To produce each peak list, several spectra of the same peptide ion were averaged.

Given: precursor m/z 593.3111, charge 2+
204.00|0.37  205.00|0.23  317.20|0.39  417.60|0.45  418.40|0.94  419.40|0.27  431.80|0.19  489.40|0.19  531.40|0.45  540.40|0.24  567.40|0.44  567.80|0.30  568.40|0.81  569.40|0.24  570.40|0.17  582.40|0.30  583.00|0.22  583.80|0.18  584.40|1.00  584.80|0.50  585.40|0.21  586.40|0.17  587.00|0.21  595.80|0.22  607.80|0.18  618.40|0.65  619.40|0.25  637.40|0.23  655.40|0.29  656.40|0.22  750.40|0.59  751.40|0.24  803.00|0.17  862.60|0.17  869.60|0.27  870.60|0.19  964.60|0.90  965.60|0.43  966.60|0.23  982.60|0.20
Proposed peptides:
  E[Glu->pyro-Glu]PDPFSLTIGK, probability 99%
Modified residues: cyclisation to pyroglutamate on E1
Formula: C55H84N12O17
Theoretical neutral mass: 1184.6077 Da
Share of listed intensity explained: 65%
Order not fixed by the main ion series: E1-P2, P4-F5, G10-K11
Assignments: 584.40 -> prec-H2O 2+; 418.40 -> y4; 964.60 -> b9-H2O; 568.40 -> b5; 618.40 -> y6; 750.40 -> b7-H2O; 531.40 -> y5; 965.60 -> b9-H2O isotope; 317.20 -> y3; 204.00 -> y2; 655.40 -> b6; 869.60 -> b8; 419.40 -> y4 isotope; 619.40 -> y6 isotope; 751.40 -> b7-H2O isotope; 569.40 -> b5 isotope; 637.40 -> b6-H2O; 982.60 -> b9; 431.80 -> y8 2+; 489.40 -> y9 2+; 862.60 -> y8

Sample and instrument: Sample species: Danio rerio. Peptides were fragmented with CID. Fragment m/z values are accurate only to about 0.5.